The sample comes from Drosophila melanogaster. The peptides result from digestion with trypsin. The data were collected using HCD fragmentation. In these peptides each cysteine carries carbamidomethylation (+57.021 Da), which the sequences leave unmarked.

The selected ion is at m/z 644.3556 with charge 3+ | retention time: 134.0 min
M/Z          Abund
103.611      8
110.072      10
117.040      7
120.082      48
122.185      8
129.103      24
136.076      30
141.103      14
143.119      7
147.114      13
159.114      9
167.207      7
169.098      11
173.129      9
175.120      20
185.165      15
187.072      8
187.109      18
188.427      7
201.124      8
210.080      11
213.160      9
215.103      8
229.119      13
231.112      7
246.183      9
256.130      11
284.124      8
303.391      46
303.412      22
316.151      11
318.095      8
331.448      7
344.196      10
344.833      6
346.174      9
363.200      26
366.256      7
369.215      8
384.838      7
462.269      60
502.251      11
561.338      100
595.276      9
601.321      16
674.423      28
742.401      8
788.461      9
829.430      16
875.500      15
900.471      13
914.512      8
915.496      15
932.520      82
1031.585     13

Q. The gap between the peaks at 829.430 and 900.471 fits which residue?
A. Taking the difference yields 71.041, in agreement with alanine (A), residue mass 71.037.

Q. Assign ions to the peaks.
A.
- y1 +R, 175.120
- y3 +ST, 363.200
- y4 +V, 462.269
- y5 +V, 561.338
- y6 +I, 674.423
- y7 +N, 788.461
- y8 +S, 875.500
- y9 +G, 932.520
- y10 +V, 1031.585
- b2 +VS, 187.109
- b5 +SID, 502.251
- b6 +V, 601.321
- b8 +LD, 829.430
- b9 +A, 900.471
- y3-NH3, 346.174
- y9-H2O, 914.512
- y9-NH3, 915.496
- b2-H2O, 169.098
- b3-H2O, 256.130
- b4-H2O, 369.215
- a2, 159.114
- int(SI-CO), 173.129
- int(VL-CO), 185.165
- int(DA), 187.072
- int(SI), 201.124
- int(VL), 213.160
- int(DV), 215.103
- int(ID), 229.119
- int(SID), 316.151

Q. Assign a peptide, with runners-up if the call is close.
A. VSSIDVLDAVGSNIVVSTR
Reliability: secure, 99%

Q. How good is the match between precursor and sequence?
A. Calculation gives m/z 644.3530, hence an error of +4.1 ppm.

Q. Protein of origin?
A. NADH-ubiquinone oxidoreductase 75 kDa subunit, mitochondrial (ND-75, Q94511), residues 262 to 280; the same sequence is also encoded elsewhere (other genes: 1).